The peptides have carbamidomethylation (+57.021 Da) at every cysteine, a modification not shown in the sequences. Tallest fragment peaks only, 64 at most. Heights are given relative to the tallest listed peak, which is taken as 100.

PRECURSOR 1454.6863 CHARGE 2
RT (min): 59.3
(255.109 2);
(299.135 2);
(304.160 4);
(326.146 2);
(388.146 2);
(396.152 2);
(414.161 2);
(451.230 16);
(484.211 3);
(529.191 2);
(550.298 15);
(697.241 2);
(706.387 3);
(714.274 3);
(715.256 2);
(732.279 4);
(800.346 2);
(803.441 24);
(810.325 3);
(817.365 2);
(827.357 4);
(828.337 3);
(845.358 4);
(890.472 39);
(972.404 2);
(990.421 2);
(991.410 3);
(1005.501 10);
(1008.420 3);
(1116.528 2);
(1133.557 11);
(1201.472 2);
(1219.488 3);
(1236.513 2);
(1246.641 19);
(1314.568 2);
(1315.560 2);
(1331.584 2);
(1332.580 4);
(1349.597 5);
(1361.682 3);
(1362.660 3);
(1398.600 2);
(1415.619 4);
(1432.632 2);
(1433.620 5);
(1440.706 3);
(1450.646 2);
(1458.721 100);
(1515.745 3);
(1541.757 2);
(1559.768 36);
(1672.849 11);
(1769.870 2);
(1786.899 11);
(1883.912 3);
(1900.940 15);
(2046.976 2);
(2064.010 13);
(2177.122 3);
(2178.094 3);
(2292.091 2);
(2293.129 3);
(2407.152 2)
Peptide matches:
#1 ANSASAN[+0.9840]DLYNNLTPDLQDSPGVVFER, probability 0.95
PTMs: deamidation on N7 | Mass error: +2.0 ppm | Neutral mass: 2907.358 Da | Order not fixed by the main ion series: A1-A6, N7-D8, P15-D16, G22-V23, E26-R27
Labelled peaks:
b3-H2O	255.11
y2	304.16
b4-H2O	326.15
b5-NH3	414.16
y3	451.23
b6-H2O	484.21
y4	550.30
y6	706.39
b8-H2O	714.27
b8-NH3	715.26
b8	732.28
y7	803.44
a9	817.37
b9-H2O	827.36
b9-NH3	828.34
b9	845.36
y8	890.47
b10-H2O	990.42
y9	1005.50
b10	1008.42
y10-NH3	1116.53
y10	1133.56
b12-NH3	1219.49
b12	1236.51
y11	1246.64
b13-H2O	1331.58
b13-NH3	1332.58
b13	1349.60
b14-H2O	1432.63
b14-NH3	1433.62
y13-H2O	1440.71
b14	1450.65
y13	1458.72
y14-H2O	1541.76
y14	1559.77
y15	1672.85
y16-NH3	1769.87
y16	1786.90
y17-NH3	1883.91
y17	1900.94
y18-NH3	2046.98
y18	2064.01
y21	2407.15

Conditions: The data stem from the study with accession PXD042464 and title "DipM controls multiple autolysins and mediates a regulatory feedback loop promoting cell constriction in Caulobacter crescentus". In terms of species, the sample is from Caulobacter vibrioides. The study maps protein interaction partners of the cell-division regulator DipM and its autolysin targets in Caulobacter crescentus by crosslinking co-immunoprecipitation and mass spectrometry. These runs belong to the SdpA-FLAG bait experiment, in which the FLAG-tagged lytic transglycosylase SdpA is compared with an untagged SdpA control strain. The protease here was trypsin. For these measurements the instrument was Q Exactive Plus and fragmentation was done by HCD.